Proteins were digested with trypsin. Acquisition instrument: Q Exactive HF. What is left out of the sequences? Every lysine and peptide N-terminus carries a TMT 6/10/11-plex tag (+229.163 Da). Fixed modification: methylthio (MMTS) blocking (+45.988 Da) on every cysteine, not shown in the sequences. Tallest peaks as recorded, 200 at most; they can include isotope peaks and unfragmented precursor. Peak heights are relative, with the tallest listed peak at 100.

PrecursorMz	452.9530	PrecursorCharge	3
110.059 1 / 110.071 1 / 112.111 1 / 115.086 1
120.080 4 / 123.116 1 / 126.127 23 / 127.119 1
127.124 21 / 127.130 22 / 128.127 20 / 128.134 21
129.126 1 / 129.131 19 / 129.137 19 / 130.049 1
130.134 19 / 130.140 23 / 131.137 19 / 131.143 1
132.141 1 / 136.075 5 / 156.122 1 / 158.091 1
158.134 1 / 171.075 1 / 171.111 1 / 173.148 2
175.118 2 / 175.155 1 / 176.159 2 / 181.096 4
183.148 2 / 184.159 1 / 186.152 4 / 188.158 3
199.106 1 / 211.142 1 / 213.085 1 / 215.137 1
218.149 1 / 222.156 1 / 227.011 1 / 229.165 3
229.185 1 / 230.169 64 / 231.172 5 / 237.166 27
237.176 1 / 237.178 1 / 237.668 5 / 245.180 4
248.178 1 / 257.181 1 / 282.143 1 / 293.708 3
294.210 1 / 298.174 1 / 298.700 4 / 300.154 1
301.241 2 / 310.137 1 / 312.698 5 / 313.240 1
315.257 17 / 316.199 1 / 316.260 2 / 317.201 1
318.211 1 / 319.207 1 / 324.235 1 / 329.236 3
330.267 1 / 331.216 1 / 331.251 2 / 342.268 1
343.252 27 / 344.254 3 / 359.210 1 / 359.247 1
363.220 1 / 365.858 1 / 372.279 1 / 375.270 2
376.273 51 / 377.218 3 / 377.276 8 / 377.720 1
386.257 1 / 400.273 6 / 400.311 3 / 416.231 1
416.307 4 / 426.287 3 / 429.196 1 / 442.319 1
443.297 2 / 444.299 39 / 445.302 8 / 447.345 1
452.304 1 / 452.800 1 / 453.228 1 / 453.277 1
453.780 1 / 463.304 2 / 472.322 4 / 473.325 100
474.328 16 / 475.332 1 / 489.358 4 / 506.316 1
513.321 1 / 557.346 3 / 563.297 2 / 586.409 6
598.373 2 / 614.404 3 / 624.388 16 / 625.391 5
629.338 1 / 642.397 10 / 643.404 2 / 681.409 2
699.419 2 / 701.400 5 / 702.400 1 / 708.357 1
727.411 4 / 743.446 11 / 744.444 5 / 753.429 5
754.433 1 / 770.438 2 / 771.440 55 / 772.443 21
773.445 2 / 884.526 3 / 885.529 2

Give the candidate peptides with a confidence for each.
ITPTELPK [0.98]

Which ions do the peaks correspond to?
473.325 -> y2+, 230.169 -> tag ion, 771.440 -> b5+, 376.273 -> y1+, 444.299 -> b2+, 343.252 -> b1+, 237.166 -> y2++, 126.127 -> tag reporter, 130.140 -> tag reporter, 127.130 -> tag reporter, 127.124 -> tag reporter, 128.134 -> tag reporter, 772.443 -> b5+ isotope, 128.127 -> tag reporter, 129.137 -> tag reporter, 129.131 -> tag reporter, 130.134 -> tag reporter, 131.137 -> tag reporter, 315.257 -> a1+, 474.328 -> y2+ isotope, 624.388 -> b4-H2O+, 743.446 -> a5+, 642.397 -> b4+, 445.302 -> b2+ isotope, 377.276 -> y1+ isotope, 586.409 -> y3+, 625.391 -> b4-H2O+ isotope, 237.668 -> y2++ isotope, 744.444 -> a5+ isotope, 231.172 -> tag ion isotope, 753.429 -> b5-H2O+, 181.096 -> int TP-H2O, 416.307 -> a2+, 293.708 -> y3++, 426.287 -> b2-H2O+, 344.254 -> b1+ isotope, 884.526 -> b6+, 614.404 -> a4+, 316.260 -> a1+ isotope, 773.445 -> b5+ 2nd isotope, 885.529 -> b6+ isotope, 643.404 -> b4+ isotope, 183.148 -> int LP-CO, 171.111 -> int TP-CO, 359.247 -> y1-NH3+, 129.126 -> tag reporter, 127.119 -> tag reporter, 475.332 -> y2+ 2nd isotope, 199.106 -> int TP, 300.154 -> int TPT, 294.210 -> y3++ isotope, 132.141 -> tag reporter isotope, 429.196 -> int TPTE, 754.433 -> b5-H2O+ isotope, 131.143 -> tag reporter, 282.143 -> int TPT-H2O, 211.142 -> int LP

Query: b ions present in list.
b1, b2, b4, b5 and b6.